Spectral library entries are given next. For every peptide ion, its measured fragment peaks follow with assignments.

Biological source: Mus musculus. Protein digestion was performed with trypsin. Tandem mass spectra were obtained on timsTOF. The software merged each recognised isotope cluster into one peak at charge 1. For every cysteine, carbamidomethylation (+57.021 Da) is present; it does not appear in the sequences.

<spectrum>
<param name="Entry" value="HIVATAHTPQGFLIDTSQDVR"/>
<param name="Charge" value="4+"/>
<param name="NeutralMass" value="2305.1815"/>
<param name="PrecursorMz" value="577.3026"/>
<ions>
<ion mz="173.13" i="10"/>
<ion mz="175.12" i="24" label="y1"/>
<ion mz="177.10" i="10"/>
<ion mz="183.15" i="9"/>
<ion mz="185.16" i="13" label="int. IV-CO"/>
<ion mz="191.12" i="13"/>
<ion mz="197.13" i="9"/>
<ion mz="199.18" i="23" label="int. LI-CO"/>
<ion mz="201.12" i="14" label="int. ID-CO"/>
<ion mz="213.16" i="11" label="int. IV"/>
<ion mz="214.15" i="9"/>
<ion mz="215.14" i="8"/>
<ion mz="219.11" i="12"/>
<ion mz="221.13" i="12"/>
<ion mz="223.16" i="46" label="a2"/>
<ion mz="226.12" i="18" label="int. PQ"/>
<ion mz="227.18" i="8" label="int. LI"/>
<ion mz="229.12" i="14" label="int. ID"/>
<ion mz="249.12" i="8"/>
<ion mz="251.15" i="54" label="b2"/>
<ion mz="264.13" i="19"/>
<ion mz="274.19" i="76" label="y2"/>
<ion mz="280.11" i="21"/>
<ion mz="283.14" i="12" label="int. PQG"/>
<ion mz="292.13" i="10"/>
<ion mz="308.11" i="9"/>
<ion mz="325.19" i="11"/>
<ion mz="332.21" i="9" label="b3-H2O"/>
<ion mz="350.22" i="8" label="b3"/>
<ion mz="389.21" i="11" label="y3"/>
<ion mz="402.22" i="11"/>
<ion mz="430.21" i="9" label="int. PQGF"/>
<ion mz="473.28" i="13"/>
<ion mz="517.27" i="19" label="y4"/>
<ion mz="581.30" i="11"/>
<ion mz="586.31" i="16"/>
<ion mz="604.31" i="37" label="y5"/>
<ion mz="683.42" i="30"/>
<ion mz="705.35" i="49" label="y6"/>
<ion mz="713.33" i="14"/>
<ion mz="733.36" i="19"/>
<ion mz="802.36" i="19" label="y7-H2O"/>
<ion mz="814.40" i="9"/>
<ion mz="820.38" i="93" label="y7"/>
<ion mz="826.42" i="9"/>
<ion mz="831.45" i="38" label="b8"/>
<ion mz="846.45" i="19"/>
<ion mz="863.44" i="11"/>
<ion mz="915.46" i="13" label="y8-H2O"/>
<ion mz="926.52" i="13"/>
<ion mz="933.46" i="21" label="y8"/>
<ion mz="953.58" i="58"/>
<ion mz="1010.51" i="9"/>
<ion mz="1056.56" i="20" label="b10"/>
<ion mz="1084.45" i="9"/>
<ion mz="1095.57" i="15" label="b11-H2O"/>
<ion mz="1113.58" i="89" label="b11"/>
<ion mz="1152.58" i="30"/>
<ion mz="1214.64" i="14"/>
<ion mz="1232.65" i="78" label="a12"/>
<ion mz="1242.64" i="17" label="b12-H2O"/>
<ion mz="1260.65" i="100" label="b12"/>
<ion mz="1334.67" i="11"/>
<ion mz="1373.73" i="22" label="b13"/>
</ions>
</spectrum>
Conf.: firm